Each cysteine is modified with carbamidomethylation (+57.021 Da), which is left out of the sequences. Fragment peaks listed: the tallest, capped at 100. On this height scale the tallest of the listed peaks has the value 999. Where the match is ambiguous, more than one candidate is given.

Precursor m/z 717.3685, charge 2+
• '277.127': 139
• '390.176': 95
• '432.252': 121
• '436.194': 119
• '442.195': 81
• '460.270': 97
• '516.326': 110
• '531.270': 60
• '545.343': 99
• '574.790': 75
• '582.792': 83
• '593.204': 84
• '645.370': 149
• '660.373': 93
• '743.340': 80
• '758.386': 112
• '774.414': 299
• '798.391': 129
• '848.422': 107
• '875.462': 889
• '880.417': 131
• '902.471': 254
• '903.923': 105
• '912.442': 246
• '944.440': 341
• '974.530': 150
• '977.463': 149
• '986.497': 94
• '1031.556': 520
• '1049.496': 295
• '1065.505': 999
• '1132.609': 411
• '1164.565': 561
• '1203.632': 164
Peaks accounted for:
- 432.25: y4
- 545.34: y5
- 660.37: y6
- 774.41: y7
- 875.46: y8
- 974.53: y9
- 1031.56: y10
- 1132.61: y11
- 1203.63: y12
- 442.20: b5-H2O
Candidate: ETATGVTNDISAVR
Match confidence: confident, 99%
Molecular formula: C58H100N18O24
Precursor error: +4.6 ppm
Intensity explained: 38%
Cleavages seen: 9 of 13
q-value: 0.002
Peptide ends: one end was not made by the enzyme
Stretches of unproven order: E1-T2, S11-R14

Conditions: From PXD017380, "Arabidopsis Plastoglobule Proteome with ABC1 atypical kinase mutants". This one is from Arabidopsis thaliana. Protease: trypsin. The mass spectrometer used for acquisition was Q Exactive.